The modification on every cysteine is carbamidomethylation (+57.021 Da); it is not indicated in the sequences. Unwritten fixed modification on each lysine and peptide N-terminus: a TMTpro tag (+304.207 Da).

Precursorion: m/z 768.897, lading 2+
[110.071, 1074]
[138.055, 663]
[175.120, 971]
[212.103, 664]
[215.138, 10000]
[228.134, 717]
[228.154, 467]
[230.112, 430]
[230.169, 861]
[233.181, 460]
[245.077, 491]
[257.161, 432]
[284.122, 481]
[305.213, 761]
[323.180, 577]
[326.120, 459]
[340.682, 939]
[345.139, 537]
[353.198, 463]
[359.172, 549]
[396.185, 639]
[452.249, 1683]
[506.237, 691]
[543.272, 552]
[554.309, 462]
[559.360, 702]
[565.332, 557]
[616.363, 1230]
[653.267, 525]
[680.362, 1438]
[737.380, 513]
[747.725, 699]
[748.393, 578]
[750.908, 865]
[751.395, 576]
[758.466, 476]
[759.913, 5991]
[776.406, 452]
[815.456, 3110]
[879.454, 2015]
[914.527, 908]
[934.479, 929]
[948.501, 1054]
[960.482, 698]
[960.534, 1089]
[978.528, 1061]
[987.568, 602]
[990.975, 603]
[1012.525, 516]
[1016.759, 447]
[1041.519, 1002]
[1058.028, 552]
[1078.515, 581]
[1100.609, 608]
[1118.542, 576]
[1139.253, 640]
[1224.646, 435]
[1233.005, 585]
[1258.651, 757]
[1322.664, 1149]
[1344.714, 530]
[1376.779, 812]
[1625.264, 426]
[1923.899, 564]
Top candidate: M(ox)LDAQVQTDPV (confidence 0.99)
Mods: oxidation on M1
Elemental formula: C59[13C]7H110N14[15N]2O23S
Monoisotopic mass: 1535.7826 Da
Bonds covered: 7 of 10
Protein: Breast carcinoma-amplified sequence 1 (BCAS1, O75363)
Organism: Homo sapiens
Neutral mass: 1535.779 Da
Peptide ends: one end was not made by the enzyme
Ions assigned: 215.138 (y2) | 305.213 (tag ion) | 345.139 (int(QTD)) | 452.249 (b1) | 565.332 (b2) | 616.363 (b3-CH4SO) | 680.362 (b3) | 751.395 (b4) | 815.456 (b5-CH4SO) | 879.454 (b5) | 914.527 (b6-CH4SO) | 978.528 (b6) | 1258.651 (b9-CH4SO) | 1322.664 (b9)

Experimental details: Taxonomy: Homo sapiens. Cleavage enzyme: trypsin. Mass spectrometer Orbitrap Astral, fragmentation HCD.